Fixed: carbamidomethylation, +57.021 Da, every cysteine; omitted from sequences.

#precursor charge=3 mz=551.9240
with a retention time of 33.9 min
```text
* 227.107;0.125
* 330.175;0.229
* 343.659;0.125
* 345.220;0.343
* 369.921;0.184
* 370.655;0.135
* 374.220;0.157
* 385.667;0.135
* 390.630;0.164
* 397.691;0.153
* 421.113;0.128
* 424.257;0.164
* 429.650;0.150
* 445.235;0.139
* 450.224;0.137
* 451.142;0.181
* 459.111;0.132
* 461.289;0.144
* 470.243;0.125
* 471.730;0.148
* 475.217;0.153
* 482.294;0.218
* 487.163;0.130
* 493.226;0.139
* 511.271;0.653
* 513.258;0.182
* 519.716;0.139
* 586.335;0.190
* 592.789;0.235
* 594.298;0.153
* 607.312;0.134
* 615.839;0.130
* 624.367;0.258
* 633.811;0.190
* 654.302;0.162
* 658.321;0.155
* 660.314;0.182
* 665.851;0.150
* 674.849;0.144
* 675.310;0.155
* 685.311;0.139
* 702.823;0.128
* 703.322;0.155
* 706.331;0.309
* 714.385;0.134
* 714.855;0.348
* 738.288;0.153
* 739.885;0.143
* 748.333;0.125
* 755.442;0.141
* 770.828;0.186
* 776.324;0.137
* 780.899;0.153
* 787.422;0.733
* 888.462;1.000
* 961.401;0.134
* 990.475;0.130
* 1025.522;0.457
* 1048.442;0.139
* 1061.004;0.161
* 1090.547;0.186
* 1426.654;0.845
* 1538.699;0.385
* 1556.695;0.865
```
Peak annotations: y7 888.462, y13 1556.695, y6 787.422, y4 511.271, y8 1025.522, y13-H2O 1538.699, y5 624.367, y8++ 513.258, y3 374.220
Proposed peptides: {"PEGSEEHTYLHAQR": "99%"}
Modifications: none; Molecular formula: C70H104N22O25; Share of listed intensity explained: 33%; Cleavages seen: 7 of 13; Species: Escherichia coli; Neutral mass: 1652.750 Da; Termini: one end was not made by the enzyme

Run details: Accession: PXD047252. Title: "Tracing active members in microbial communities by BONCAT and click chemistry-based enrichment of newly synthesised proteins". Species listed for the study: Saccharomyces cerevisiae and Escherichia coli str. K-12 substr. W3110. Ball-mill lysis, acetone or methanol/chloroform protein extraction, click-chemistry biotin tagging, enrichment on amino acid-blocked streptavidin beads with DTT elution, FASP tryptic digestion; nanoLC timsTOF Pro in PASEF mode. Experimental condition: extract: newly synthesised protein eluate (amino acid-blocked streptavidin beads). Protease used: trypsin. Spectra were acquired on Bruker Daltonics timsTOF series.